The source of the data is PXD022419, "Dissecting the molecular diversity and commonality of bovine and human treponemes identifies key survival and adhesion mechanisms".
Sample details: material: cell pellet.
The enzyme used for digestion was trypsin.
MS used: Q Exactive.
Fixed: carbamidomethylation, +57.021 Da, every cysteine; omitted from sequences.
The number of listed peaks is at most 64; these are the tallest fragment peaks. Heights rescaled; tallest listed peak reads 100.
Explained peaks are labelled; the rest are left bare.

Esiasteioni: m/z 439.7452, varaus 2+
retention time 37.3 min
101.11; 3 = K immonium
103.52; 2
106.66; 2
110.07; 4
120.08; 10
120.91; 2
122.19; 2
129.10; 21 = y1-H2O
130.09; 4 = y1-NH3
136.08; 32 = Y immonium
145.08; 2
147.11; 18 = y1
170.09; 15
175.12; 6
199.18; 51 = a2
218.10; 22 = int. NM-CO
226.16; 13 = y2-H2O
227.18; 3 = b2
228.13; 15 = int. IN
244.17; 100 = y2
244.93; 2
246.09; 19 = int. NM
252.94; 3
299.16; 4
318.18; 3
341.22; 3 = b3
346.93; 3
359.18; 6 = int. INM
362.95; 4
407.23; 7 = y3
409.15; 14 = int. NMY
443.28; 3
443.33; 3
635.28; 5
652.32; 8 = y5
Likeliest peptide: LINMYPK
Estimated confidence: fairly confident, 95%
Close rivals: n/a
Modified residues: none; Explained intensity: 82%; Bond coverage: 5 of 6